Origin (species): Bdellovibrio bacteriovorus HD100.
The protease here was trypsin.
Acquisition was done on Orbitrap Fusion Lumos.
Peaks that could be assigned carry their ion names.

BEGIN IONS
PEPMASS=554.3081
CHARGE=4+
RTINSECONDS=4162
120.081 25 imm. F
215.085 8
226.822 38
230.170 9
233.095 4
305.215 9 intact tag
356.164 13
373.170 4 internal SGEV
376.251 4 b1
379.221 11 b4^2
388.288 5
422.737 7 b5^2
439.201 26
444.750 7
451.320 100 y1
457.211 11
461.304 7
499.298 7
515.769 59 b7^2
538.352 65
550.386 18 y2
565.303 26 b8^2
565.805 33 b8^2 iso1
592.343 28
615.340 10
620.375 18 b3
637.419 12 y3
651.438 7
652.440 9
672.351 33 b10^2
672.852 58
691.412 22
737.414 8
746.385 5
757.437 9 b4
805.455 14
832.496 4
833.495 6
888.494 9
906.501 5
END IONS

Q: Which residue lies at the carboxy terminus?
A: The residue is lysine (K).

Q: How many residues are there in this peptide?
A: It has 15 residues.

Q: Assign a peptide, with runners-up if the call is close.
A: (+304.21)-AMLHSGEVVDFSSVK(+304.21)
Match probability: 99%
Not ruled out: n/a

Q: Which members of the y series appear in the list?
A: y1, y2 and y3.

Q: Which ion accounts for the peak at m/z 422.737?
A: mz=422.737; ion=b5^2; description=the first 5 residues (AMLHS), charge 2+

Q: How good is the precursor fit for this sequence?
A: The theoretical value, m/z 554.3076, yields a relative error of +1.0 ppm.

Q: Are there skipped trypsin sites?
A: Zero.